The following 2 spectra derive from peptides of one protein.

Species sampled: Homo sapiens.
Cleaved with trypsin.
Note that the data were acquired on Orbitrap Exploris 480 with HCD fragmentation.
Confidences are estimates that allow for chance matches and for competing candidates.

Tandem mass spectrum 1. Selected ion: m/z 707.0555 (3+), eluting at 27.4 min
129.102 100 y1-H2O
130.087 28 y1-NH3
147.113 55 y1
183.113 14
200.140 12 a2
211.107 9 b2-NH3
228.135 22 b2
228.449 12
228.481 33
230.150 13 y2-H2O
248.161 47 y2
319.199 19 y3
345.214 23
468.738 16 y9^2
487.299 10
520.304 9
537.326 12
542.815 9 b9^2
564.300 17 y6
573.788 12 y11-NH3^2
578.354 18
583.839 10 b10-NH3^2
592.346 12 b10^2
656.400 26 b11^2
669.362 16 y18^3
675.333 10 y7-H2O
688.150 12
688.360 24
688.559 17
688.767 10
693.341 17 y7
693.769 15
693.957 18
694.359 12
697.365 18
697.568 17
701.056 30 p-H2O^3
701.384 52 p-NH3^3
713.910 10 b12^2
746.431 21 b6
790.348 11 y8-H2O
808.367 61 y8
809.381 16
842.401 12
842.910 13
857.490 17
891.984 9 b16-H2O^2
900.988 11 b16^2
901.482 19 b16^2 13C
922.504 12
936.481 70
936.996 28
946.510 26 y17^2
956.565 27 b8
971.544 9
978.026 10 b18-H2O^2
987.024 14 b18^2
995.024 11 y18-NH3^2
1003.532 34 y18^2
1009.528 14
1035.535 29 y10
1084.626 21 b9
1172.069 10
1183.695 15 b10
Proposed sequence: INSFRKPLQVKDESSAATK [confident]

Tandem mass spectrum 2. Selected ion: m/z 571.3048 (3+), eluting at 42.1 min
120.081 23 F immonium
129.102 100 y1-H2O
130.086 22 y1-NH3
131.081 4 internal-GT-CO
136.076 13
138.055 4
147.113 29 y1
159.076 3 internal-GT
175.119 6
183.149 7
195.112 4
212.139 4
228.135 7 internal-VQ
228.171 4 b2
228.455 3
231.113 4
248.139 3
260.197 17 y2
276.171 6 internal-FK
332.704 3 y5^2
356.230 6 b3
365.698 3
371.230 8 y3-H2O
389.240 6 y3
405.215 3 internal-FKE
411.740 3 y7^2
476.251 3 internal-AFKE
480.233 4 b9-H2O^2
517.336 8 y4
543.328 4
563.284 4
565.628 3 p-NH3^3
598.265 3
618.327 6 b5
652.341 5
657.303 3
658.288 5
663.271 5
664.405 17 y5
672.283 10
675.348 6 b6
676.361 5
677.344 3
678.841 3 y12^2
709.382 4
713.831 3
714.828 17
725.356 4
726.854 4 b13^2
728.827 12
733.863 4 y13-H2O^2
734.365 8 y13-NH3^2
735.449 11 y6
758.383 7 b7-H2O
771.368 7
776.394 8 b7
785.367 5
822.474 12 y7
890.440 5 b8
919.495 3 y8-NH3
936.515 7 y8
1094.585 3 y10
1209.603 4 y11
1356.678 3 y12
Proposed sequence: KVQFDGTNSAFKELK [confident]

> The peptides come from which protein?
Cytoskeleton-associated protein 2 (CKAP2, Q8WWK9).

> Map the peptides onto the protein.
INSFRKPLQVKDESSAATK (188-206), KVQFDGTNSAFKELK (606-620).

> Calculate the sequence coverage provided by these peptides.
34 of 683 residues; coverage 5%.